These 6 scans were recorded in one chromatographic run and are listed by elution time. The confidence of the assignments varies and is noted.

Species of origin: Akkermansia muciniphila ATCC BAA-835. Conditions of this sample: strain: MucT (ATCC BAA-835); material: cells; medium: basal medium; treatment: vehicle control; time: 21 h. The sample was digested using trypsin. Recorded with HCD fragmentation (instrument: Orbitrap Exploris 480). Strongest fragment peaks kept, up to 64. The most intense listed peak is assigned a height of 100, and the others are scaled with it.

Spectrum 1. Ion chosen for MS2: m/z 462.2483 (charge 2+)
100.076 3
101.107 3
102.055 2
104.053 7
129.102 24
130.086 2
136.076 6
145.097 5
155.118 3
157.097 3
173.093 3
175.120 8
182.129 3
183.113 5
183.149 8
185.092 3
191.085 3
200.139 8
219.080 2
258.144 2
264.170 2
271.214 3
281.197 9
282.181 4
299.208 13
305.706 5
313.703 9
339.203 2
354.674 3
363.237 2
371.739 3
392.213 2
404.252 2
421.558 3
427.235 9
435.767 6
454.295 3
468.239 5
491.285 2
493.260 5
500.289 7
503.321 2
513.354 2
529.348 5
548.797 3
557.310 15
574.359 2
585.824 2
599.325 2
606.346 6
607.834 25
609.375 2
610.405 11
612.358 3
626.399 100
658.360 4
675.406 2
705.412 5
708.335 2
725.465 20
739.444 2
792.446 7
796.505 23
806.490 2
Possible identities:
1. MSVLTSASK: very likely, 90%
Peak annotations:
m/z 392.213: y4
m/z 493.260: y5
m/z 606.346: y6
m/z 705.412: y7
m/z 792.446: y8
m/z 219.080: b2
m/z 129.102: y1-H2O
m/z 130.086: y1-NH3
m/z 191.085: a2
m/z 101.107: K immonium
m/z 104.053: M immonium
Further peaks fit a co-eluting peptide: KAVPGIAIR, 2+, precursor 462.80. Ions: y1 175.120, b2 200.139, b3 299.208, y5 529.348, y6 626.399, y7 725.465, y8 796.505

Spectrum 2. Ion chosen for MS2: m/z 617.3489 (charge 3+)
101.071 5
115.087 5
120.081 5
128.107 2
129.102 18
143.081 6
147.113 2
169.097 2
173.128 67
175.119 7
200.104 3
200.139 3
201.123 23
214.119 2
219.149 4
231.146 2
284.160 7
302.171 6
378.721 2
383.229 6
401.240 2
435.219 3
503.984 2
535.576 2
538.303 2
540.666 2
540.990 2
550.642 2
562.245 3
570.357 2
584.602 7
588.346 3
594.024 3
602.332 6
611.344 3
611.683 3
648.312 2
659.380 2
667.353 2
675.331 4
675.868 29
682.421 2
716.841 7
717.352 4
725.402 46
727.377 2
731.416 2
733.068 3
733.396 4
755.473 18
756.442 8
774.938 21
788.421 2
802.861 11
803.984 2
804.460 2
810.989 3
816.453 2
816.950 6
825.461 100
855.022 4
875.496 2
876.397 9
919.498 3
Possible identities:
1. TVTVVFQRYPAGVKER: near certain, 99%
Peak annotations:
m/z 175.119: y1
m/z 588.346: y5
m/z 659.380: y6
m/z 756.442: y7
m/z 378.721: y7^2
m/z 919.498: y8
m/z 538.303: y9^2
m/z 602.332: y10^2
m/z 675.868: y11^2
m/z 725.402: y12^2
m/z 774.938: y13^2
m/z 825.461: y14^2
m/z 550.642: y14^3
m/z 201.123: b2
m/z 302.171: b3
m/z 401.240: b4
m/z 667.353: y11-NH3^2
m/z 816.453: y14-H2O^2
m/z 816.950: y14-NH3^2
m/z 284.160: b3-H2O
m/z 383.229: b4-H2O
m/z 173.128: a2
m/z 611.344: parent-H2O^3
m/z 169.097: internal-PA
m/z 101.071: Q immonium
m/z 120.081: F immonium
m/z 611.683: parent-H2O^3 M+1

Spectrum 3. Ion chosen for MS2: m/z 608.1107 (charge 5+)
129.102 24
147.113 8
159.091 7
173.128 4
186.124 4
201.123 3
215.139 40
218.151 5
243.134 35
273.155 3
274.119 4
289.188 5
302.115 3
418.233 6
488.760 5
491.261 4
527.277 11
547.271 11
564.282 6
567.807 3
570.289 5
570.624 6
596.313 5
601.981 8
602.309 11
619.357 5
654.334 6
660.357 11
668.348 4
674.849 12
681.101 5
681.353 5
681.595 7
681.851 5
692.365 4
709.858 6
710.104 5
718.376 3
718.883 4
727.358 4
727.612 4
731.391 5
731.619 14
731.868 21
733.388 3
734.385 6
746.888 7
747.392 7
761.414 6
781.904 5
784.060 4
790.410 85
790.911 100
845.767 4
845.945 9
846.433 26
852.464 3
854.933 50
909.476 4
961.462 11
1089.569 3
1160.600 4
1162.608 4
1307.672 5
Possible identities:
1. ISDWGKEFAGQNGGKLPSSGMKDSLLSAR: very likely, 90%
Peak annotations:
m/z 761.414: y7
m/z 674.849: y13^2
m/z 731.391: y14^2
m/z 852.464: y17^2
m/z 909.476: y18^2
m/z 668.348: y20^3
m/z 784.060: y23^3
m/z 845.767: y25^3
m/z 201.123: b2
m/z 173.128: a2
m/z 159.091: W immonium
Further peaks fit a co-eluting peptide: IESGKFAKDWLEEAAK, 3+, precursor 607.98. Ions: y1 147.113, y2 218.151, b2 243.134, y3 289.188, y5 547.271, y6 660.357, b7 733.388, y7 846.433, y8 961.462, y10 1160.600

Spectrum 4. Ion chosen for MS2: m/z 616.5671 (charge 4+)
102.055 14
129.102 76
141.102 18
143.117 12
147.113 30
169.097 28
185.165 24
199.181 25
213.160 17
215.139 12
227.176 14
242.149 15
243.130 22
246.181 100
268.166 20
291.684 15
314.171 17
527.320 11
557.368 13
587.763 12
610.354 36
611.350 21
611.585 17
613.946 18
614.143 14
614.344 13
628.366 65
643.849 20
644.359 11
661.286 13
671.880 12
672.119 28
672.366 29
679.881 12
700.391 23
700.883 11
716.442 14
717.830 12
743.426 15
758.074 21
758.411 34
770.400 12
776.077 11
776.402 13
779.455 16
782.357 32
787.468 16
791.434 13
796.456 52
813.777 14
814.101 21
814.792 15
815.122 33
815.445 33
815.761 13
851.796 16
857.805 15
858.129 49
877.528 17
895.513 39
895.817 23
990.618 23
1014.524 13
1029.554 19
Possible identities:
1. STRDYLDEHGFLEIETPILSK: very likely, 90%
Peak annotations:
m/z 147.113: y1
m/z 557.368: y5
m/z 787.468: y7
m/z 587.763: b10^2
m/z 661.286: b11^2
m/z 717.830: b12^2
m/z 782.357: b13^2
m/z 129.102: y1-H2O
m/z 102.055: E immonium

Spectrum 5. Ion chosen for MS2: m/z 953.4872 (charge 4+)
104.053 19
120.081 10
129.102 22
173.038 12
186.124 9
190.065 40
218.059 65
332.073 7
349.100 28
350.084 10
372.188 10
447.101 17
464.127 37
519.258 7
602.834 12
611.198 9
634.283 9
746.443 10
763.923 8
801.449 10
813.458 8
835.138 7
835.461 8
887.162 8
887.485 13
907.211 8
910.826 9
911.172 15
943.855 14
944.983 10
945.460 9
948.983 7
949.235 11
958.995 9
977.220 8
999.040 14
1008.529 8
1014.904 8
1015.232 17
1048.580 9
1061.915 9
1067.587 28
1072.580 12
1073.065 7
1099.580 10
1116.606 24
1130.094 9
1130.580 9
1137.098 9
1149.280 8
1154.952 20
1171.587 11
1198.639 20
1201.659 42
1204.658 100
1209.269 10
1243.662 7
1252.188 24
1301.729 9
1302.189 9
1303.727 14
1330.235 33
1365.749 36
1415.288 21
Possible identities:
1. NCMDFGTNVVAGVTPGKGGQLFEGKVPVFDTVAEAKK: very likely, 90%
Peak annotations:
m/z 746.443: y7
m/z 1008.529: y9
m/z 1204.658: y11
m/z 602.834: y11^2
m/z 1303.727: y12
m/z 1201.659: y23^2
m/z 801.449: y23^3
m/z 1252.188: y24^2
m/z 835.138: y24^3
m/z 1301.729: y25^2
m/z 1330.235: y26^2
m/z 887.162: y26^3
m/z 1365.749: y27^2
m/z 910.826: y27^3
m/z 1415.288: y28^2
m/z 943.855: y28^3
m/z 1014.904: y30^3
m/z 1048.580: y31^3
m/z 1067.587: y32^3
m/z 1116.606: y33^3
m/z 1154.952: y34^3
m/z 1198.639: y35^3
m/z 218.059: b2
m/z 349.100: b3
m/z 464.127: b4
m/z 611.198: b5
m/z 129.102: y1-H2O
m/z 1243.662: y24-NH3^2
m/z 332.073: b3-NH3
m/z 447.101: b4-NH3
m/z 190.065: a2
m/z 948.983: parent-H2O^4
m/z 949.235: parent-NH3^4
m/z 186.124: internal-GK
m/z 350.084: internal-CMD
m/z 372.188: internal-GTNV
m/z 104.053: M immonium
m/z 120.081: F immonium
m/z 1015.232: y30^3 M+1

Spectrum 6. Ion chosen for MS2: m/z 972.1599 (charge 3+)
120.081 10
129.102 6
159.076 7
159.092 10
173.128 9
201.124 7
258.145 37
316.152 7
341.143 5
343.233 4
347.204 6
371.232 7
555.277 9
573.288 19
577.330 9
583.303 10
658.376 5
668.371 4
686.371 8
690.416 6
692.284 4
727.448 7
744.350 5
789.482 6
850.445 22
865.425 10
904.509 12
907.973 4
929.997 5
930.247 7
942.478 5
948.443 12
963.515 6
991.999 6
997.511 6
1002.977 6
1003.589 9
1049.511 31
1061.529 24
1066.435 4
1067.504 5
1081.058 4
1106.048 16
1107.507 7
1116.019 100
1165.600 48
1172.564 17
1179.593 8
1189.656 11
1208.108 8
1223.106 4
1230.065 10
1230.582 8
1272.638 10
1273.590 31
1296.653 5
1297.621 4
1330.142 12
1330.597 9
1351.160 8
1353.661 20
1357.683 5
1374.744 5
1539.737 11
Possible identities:
1. SLGLEAADLYAMQKGYFDDVPVDRIK: toss-up, 60%
2. something unlisted: toss-up, 40%
Peak annotations:
m/z 727.448: y6
m/z 1208.108: y21^2
m/z 1272.638: y22^2
m/z 1357.683: y24^2
m/z 201.124: b2
m/z 258.145: b3
m/z 371.232: b4
m/z 129.102: y1-H2O
m/z 173.128: a2
m/z 343.233: a4
m/z 120.081: F immonium
Further peaks fit a co-eluting peptide: TGVLSDIPENSTYWGMPAFPYKDATR, 3+, precursor 972.81. Ions: b2 159.076, y3 347.204, b6 573.288, b7 686.371, y7 850.445, y8 997.511, y10 1165.600, y11 1296.653, y12 1353.661, y13 1539.737